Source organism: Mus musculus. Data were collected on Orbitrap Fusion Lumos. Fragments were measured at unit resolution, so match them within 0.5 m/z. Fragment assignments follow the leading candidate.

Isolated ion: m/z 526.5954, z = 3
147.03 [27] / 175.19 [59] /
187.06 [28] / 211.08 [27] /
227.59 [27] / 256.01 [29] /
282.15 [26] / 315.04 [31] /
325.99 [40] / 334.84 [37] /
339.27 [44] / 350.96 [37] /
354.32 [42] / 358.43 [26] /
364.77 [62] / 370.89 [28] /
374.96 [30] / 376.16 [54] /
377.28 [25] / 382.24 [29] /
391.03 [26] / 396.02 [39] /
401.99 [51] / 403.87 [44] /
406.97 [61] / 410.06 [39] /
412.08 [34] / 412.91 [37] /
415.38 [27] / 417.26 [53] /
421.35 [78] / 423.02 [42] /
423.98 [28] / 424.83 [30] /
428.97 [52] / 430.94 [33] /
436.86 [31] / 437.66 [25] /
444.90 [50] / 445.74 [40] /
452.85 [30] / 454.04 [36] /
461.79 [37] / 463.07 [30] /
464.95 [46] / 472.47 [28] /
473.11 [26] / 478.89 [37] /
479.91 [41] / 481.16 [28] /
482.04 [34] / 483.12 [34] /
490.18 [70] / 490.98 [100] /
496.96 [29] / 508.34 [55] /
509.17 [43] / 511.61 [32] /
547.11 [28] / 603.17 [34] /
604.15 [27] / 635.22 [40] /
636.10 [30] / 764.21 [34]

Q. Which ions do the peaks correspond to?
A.
175.19,y_1 +R
421.35,y_3 +FV
473.11,b_4
472.47,b_8^2+

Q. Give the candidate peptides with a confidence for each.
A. AS[+79.9663]PHDILETIFVR
Posterior probability: 99%
Other candidates: n/a

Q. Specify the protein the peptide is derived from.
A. Autophagy-related protein 13 (Atg13, Q91YI1), residues 359 to 371.

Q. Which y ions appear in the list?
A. y1 and y3.

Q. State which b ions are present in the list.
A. b4 and b8.

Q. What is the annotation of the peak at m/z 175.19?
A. mz=175.19; ion=y_1; description=the last residue (R), charge 1+